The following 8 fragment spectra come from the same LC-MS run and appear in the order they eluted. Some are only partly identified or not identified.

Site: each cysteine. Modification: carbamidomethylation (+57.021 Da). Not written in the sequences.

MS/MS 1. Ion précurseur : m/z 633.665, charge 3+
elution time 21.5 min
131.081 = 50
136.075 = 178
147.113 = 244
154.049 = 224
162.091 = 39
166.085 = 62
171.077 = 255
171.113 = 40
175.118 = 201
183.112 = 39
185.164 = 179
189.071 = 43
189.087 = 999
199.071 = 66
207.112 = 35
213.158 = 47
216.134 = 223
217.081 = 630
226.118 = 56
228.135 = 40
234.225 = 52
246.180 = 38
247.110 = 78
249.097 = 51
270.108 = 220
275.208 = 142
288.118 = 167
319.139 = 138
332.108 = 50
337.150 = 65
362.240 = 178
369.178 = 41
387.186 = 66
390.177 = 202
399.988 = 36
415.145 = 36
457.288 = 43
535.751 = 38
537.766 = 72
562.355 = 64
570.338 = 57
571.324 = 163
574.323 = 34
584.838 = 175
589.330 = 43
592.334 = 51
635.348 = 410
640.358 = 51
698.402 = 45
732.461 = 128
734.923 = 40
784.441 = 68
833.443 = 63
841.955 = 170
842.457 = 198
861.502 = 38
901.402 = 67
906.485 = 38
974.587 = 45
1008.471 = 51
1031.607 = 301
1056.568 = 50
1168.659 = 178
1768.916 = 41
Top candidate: SEDTAVQHGLEGLSISKK
Assignment confidence: 99%
Formula: C80H135N23O30
Calculated monoisotopic mass: 1897.9745 Da
Organism: Homo sapiens
Explained peaks:
y1+ 147.113
internal-AV 171.113
a2+ 189.087
b2-H2O+ 199.071
internal-SK 216.134
b2+ 217.081
internal-VQ 228.135
internal-DTA-H2O 270.108
y2+ 275.208
internal-DTA 288.118
b3+ 332.108
y3+ 362.240
internal-DTAV 387.186
b4-H2O+ 415.145
y5+ 562.355
y11++ 584.838
y12-NH3++ 640.358
y13++ 698.402
y7+ 732.461
y15++ 784.441
y16-NH3++ 833.443
y16++ 841.955
y16++ isotope 842.457
y8+ 861.502
y17++ 906.485
y9+ 974.587
y10+ 1031.607
y11+ 1168.659

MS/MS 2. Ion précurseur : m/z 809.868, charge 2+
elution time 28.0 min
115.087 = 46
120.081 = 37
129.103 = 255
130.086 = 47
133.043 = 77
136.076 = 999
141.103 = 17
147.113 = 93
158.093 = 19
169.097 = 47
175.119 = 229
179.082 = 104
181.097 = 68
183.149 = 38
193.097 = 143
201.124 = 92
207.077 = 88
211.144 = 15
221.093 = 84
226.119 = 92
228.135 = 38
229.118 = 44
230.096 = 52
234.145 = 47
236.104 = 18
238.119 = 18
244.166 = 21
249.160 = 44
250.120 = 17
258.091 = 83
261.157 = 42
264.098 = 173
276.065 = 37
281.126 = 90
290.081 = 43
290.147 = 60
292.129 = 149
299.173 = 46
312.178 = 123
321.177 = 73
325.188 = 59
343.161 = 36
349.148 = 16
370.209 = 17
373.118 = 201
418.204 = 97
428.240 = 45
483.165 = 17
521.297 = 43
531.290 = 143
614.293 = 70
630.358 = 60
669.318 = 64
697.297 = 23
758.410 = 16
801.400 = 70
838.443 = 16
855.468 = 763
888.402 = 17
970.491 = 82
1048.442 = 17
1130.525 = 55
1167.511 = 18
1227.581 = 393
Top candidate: [Carbamyl]-GYQPCDPQVIQDR
Assignment confidence: 99%
Formula: C67H103N21O24S
Calculated monoisotopic mass: 1617.7206 Da
Organism: Homo sapiens
Explained peaks:
C(cam) immonium 133.043
Y immonium 136.076
y1-NH3+ 158.093
y1+ 175.119
internal-QP 226.119
internal-QV 228.135
internal-PC-CO 230.096
a2+ 236.104
internal-PC 258.091
b2+ 264.098
internal-CD 276.065
y2+ 290.147
internal-YQ 292.129
internal-PQV 325.188
internal-PCD 373.118
y3+ 418.204
y7++ 428.240
y4+ 531.290
y10++ 614.293
y5+ 630.358
y11-H2O++ 669.318
internal-PCDPQV 697.297
y6+ 758.410
y7-NH3+ 838.443
y7+ 855.468
y8+ 970.491
y9+ 1130.525
y10+ 1227.581

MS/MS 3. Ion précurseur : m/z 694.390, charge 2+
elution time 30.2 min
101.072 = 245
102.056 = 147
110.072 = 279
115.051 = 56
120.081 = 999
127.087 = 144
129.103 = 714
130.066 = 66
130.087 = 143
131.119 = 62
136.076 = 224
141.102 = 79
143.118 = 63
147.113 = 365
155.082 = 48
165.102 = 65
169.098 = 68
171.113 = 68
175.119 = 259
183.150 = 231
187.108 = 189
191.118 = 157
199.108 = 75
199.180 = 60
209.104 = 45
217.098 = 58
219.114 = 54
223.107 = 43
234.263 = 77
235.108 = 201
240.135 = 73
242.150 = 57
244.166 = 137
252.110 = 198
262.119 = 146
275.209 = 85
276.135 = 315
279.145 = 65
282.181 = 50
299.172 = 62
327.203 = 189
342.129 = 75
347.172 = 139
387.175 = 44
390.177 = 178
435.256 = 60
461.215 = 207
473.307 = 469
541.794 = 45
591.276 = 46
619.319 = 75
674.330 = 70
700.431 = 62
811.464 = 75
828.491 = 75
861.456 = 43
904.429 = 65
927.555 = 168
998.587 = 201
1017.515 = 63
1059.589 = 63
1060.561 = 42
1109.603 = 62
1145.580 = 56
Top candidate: [Carbamyl]-AFQAVQNLPTKK
Assignment confidence: 99%
Formula: C62H102N18O18
Calculated monoisotopic mass: 1386.7619 Da
Organism: Homo sapiens
Explained peaks:
Q immonium 101.072
b1+ 115.051
F immonium 120.081
y1-H2O+ 129.103
y1-NH3+ 130.087
y1+ 147.113
b2+ 262.119
y2+ 275.209
internal-QAV 299.172
internal-PTK 327.203
internal-FQA 347.172
b3+ 390.177
b4+ 461.215
y4+ 473.307
y6+ 700.431
y7-NH3+ 811.464
y7+ 828.491
y8+ 927.555
y9+ 998.587

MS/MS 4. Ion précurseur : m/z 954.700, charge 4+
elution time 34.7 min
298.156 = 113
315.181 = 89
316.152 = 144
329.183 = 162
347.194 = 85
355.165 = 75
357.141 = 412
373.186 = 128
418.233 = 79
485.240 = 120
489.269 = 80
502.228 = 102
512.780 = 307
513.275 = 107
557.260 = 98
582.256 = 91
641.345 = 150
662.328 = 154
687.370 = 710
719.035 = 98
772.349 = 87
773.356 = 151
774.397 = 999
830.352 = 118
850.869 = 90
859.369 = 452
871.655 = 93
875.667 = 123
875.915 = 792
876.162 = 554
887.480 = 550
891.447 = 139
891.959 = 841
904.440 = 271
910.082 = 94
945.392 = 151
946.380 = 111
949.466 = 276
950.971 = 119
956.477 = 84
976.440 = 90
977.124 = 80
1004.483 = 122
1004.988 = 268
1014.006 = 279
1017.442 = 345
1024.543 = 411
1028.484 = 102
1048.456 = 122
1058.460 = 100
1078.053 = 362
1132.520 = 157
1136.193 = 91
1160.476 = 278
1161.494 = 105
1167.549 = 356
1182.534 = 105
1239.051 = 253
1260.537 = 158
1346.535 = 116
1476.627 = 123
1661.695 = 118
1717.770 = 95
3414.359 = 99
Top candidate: SDLPGSDKDTEDGSAWKQDPFQESGLHLSPTAAEAK via the M+1 peak
Assignment confidence: 65%
Runners-up: SDLPGSDKDTEDGSAWKQ[Deamidated]DPFQESGLHLSPTAAEAK (25%)
Organism: Homo sapiens
Explained peaks (top candidate):
internal-WK 315.181
b3+ 316.152
y3-H2O+ 329.183
y3+ 347.194
internal-PGSD 357.141
internal-PFQ 373.186
y4+ 418.233
internal-PGSDK 485.240
y5+ 489.269
internal-PFQE 502.228
y10++ 512.780
b6+ 557.260
y13++ 641.345
y7+ 687.370
y8+ 774.397
y33++++ 875.667
y33++++ isotope 875.915
y33++++ 2nd isotope 876.162
y9+ 887.480
y17++ 891.959
y18++ 949.466
y19-H2O++ 1004.483
y19-NH3++ 1004.988
y10+ 1024.543
b12+ 1260.537
b16+ 1661.695

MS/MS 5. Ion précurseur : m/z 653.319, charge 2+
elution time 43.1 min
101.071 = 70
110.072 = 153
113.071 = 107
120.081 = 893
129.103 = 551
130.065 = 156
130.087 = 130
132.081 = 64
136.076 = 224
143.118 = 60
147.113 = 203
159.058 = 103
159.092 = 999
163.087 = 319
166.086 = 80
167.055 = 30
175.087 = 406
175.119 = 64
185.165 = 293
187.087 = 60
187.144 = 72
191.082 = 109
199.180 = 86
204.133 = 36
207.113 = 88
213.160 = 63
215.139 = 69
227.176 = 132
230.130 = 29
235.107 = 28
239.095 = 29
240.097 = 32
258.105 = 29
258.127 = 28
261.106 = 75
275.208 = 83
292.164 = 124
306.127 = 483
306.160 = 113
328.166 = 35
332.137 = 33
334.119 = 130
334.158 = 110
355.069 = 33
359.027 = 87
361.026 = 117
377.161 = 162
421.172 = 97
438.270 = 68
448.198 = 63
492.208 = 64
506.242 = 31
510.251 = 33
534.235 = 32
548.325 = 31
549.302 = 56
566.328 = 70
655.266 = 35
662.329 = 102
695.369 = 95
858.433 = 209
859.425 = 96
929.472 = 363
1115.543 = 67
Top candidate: [Carbamyl]-FWAYEQYKK
Assignment confidence: 99%
Formula: C64H84N14O16
Calculated monoisotopic mass: 1304.6190 Da
Organism: Homo sapiens
Explained peaks:
Q immonium 101.071
F immonium 120.081
y1-H2O+ 129.103
y1-NH3+ 130.087
Y immonium 136.076
y1+ 147.113
W immonium 159.092
a1+ 163.087
b1+ 191.082
internal-AY-CO 207.113
internal-AY 235.107
y2+ 275.208
internal-YK 292.164
b2+ 377.161
internal-YEQ 421.172
y3+ 438.270
b3+ 448.198
internal-AYEQ 492.208
y4-NH3+ 549.302
y4+ 566.328
y5+ 695.369
y6+ 858.433
y7+ 929.472
y8+ 1115.543

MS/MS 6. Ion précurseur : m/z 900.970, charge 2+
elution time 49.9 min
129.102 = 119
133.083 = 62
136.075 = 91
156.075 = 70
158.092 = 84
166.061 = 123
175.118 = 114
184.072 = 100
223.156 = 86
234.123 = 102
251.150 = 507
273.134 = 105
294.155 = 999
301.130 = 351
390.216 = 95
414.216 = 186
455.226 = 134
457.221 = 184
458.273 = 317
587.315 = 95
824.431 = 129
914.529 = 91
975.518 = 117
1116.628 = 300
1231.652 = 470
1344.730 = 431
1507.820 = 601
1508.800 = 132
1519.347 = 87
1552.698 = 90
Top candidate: [Carbamyl]-IHYLDTTTLIEPVSR
Assignment confidence: 90%
Formula: C80H129N21O26
Calculated monoisotopic mass: 1799.9418 Da
Organism: Homo sapiens
Explained peaks:
a1+ 129.102
Y immonium 136.075
y1-NH3+ 158.092
y1+ 175.118
internal-HY-CO 273.134
b2+ 294.155
internal-HY 301.130
internal-HYL 414.216
b3+ 457.221
y4+ 458.273
y5+ 587.315
y8+ 914.529
y10+ 1116.628
y11+ 1231.652
y12+ 1344.730

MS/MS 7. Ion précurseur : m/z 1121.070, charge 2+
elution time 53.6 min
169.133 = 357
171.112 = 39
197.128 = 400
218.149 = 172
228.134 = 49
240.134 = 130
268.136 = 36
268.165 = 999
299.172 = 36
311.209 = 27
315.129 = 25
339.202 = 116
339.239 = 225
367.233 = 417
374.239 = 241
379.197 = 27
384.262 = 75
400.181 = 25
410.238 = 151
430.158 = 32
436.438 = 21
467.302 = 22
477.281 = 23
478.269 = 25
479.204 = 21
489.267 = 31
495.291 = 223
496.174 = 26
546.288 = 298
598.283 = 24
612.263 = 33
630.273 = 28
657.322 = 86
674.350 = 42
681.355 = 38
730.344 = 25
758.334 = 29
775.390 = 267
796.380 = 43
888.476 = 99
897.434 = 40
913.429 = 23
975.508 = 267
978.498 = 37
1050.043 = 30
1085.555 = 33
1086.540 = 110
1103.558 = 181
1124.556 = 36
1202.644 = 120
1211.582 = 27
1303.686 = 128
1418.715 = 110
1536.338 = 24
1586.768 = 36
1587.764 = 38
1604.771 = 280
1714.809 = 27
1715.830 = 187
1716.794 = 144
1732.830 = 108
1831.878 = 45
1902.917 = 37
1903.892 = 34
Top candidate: [Carbamyl]-VPVAVQGEDTVQSLTQGDGVAK
Assignment confidence: 99%
Formula: C94H157N27O36
Calculated monoisotopic mass: 2240.1285 Da
Organism: Homo sapiens
Explained peaks:
internal-PV-CO 169.133
internal-VA 171.112
internal-PV 197.128
y2+ 218.149
internal-VQ 228.134
b2+ 240.134
internal-PVA 268.165
internal-AVQ 299.172
a3+ 311.209
internal-QGE 315.129
b3+ 339.202
internal-PVAV 367.233
y4+ 374.239
b4+ 410.238
internal-QGED 430.158
y5+ 489.267
internal-PVAVQ 495.291
y6+ 546.288
y7-NH3+ 657.322
y7+ 674.350
y8+ 775.390
y9+ 888.476
y10+ 975.508
y21++ 1050.043
y11-H2O+ 1085.555
y11-NH3+ 1086.540
y11+ 1103.558
y12+ 1202.644
y13+ 1303.686
y14+ 1418.715
y16-H2O+ 1586.768
y16-NH3+ 1587.764
y16+ 1604.771
y17-H2O+ 1714.809
y17+ 1732.830
y18+ 1831.878
y19+ 1902.917

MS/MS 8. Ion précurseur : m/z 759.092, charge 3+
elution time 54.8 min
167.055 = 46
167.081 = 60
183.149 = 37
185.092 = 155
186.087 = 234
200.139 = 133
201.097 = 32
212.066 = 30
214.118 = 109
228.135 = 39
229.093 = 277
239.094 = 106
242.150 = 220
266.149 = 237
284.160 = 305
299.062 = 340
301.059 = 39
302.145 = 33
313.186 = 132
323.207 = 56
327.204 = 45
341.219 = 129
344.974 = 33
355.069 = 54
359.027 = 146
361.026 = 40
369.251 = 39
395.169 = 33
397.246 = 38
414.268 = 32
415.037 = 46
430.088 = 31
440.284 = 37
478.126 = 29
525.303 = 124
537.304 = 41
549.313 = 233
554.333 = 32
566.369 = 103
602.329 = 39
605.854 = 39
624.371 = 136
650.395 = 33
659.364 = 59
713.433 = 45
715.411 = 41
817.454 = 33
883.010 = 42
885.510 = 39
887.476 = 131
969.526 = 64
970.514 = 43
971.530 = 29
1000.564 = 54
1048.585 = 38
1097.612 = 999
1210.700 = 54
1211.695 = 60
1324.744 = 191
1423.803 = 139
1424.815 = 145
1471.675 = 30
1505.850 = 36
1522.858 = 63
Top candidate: [Carbamyl]-GQPSVLQVVNLPIVERPVCK
Assignment confidence: 90%
Formula: C100H171N29O29S
Calculated monoisotopic mass: 2274.2518 Da
Organism: Homo sapiens
Explained peaks:
a2+ 201.097
b2-NH3+ 212.066
b2+ 229.093
internal-PSV-H2O 266.149
internal-PSV 284.160
internal-VVN 313.186
internal-QVV 327.204
internal-VLQ 341.219
b4-H2O+ 395.169
internal-PSVL 397.246
internal-VLQV 440.284
internal-PSVLQ 525.303
y9++ 549.313
y10++ 605.854
internal-PSVLQV 624.371
y5+ 659.364
y14-NH3++ 817.454
y7+ 887.476
y8+ 1000.564
y9+ 1097.612
y10+ 1210.700
y10+ isotope 1211.695
y11+ 1324.744
y12+ 1423.803
y12+ isotope 1424.815
y13-NH3+ 1505.850
y13+ 1522.858

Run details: This one is from Homo sapiens. Sample conditions: material: lung tissue; clinical group: adjacent non-tumor lung; method: label-free LC-MS/MS, Q Exactive, basic reversed-phase fractionation; fraction: bRPLC fraction 01. Cleaved with trypsin. Fragmented by HCD.